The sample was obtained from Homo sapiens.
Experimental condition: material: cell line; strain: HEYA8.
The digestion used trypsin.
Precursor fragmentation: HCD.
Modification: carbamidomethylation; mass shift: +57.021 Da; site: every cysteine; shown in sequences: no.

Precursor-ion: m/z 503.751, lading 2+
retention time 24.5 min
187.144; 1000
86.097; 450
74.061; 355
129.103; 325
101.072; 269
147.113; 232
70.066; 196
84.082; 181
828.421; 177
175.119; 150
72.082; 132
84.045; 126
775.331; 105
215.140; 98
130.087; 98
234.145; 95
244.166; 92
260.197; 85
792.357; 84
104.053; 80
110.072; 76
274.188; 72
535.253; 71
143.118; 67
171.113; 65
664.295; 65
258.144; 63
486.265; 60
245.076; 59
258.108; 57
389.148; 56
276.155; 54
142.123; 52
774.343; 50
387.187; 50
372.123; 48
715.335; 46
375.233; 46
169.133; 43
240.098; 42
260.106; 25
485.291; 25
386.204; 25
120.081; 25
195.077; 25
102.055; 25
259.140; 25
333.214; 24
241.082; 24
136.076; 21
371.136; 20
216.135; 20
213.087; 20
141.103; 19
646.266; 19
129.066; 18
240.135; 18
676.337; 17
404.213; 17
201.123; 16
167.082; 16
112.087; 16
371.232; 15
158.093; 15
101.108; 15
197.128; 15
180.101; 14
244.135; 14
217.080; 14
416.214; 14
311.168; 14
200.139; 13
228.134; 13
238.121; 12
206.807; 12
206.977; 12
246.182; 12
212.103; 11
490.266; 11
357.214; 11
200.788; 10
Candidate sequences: {"TIQEMQQ[Deamidated]K": "98%"}
Theoretical neutral mass: 1005.4801 Da | Share of listed intensity explained: 66% | Backbone bonds with an ion: 6 of 7 | Species: Homo sapiens | Residues the ladder does not order: T1-I2
Ions assigned:
mz,ion
147.113,y1
276.155,y2
404.213,y3
535.253,y4
664.295,y5
792.357,y6
215.140,b2
129.103,y1-H2O
130.087,y1-NH3
258.144,y2-H2O
386.204,y3-H2O
387.187,y3-NH3
774.343,y6-H2O
775.331,y6-NH3
197.128,b2-H2O
74.061,a1
187.144,a2
240.098,internal-QE-H2O
258.108,internal-QE
260.106,internal-MQ
371.136,internal-QEM-H2O
389.148,internal-QEM
84.045,E-H2O immonium
84.082,K-NH3 immonium
86.097,L/I immonium
101.072,Q immonium
101.108,K immonium
102.055,E immonium
104.053,M immonium